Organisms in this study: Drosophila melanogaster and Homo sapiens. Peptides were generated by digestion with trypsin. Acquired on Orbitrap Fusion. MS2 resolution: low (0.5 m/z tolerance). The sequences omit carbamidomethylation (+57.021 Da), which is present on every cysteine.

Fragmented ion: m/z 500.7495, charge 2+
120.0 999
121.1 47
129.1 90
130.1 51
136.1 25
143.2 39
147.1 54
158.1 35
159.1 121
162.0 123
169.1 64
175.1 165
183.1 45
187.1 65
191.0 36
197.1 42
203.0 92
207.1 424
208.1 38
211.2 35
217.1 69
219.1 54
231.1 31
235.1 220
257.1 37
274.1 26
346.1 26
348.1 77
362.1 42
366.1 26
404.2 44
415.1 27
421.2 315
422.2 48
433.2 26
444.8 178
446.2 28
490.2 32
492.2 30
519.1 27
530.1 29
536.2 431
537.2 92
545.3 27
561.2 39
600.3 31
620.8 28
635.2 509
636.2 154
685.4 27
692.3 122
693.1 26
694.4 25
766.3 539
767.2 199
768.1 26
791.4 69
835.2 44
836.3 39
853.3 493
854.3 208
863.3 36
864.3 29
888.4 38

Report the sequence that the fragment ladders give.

The neutral mass of the precursor (m/z 500.7495, 2+) is 999.484 Da.

Starting from water plus a proton (19.018), the y series reads from the C-terminus:
y1 175.1: +156.1 = R
y2 274.1: +99.0 = V
y3 421.2: +147.1 = F
y4 536.2: +115.0 = D
y5 635.2: +99.0 = V
y6 766.3: +131.1 = M
y7 853.3: +87.0 = S
Taking the last y ion from MH+ leaves 147.2 = F

From a start of one proton (1.007), the b ions read from the N-terminal end:
b2 235.1: +234.1 = a gap that may be A + Y, or F + S, or H + P, or M(+15.99) + S (this step gives no order)
b3 366.1: +131.0 = M

FSMVDFVR is the matched peptide, and its calculated mass is 999.485 Da.

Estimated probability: 99%
Fragment assignments: 158.1 y1-NH3+; 175.1 y1+; 207.1 a2+; 217.1 b2-H2O+; 235.1 b2+; 257.1 y2-NH3+; 274.1 y2+; 348.1 b3-H2O+; 366.1 b3+; 404.2 y3-NH3+; 421.2 y3+; 422.2 y3+ isotope; 536.2 y4+; 537.2 y4+ isotope; 635.2 y5+; 636.2 y5+ isotope; 766.3 y6+; 767.2 y6+ isotope; 853.3 y7+; 854.3 y7+ isotope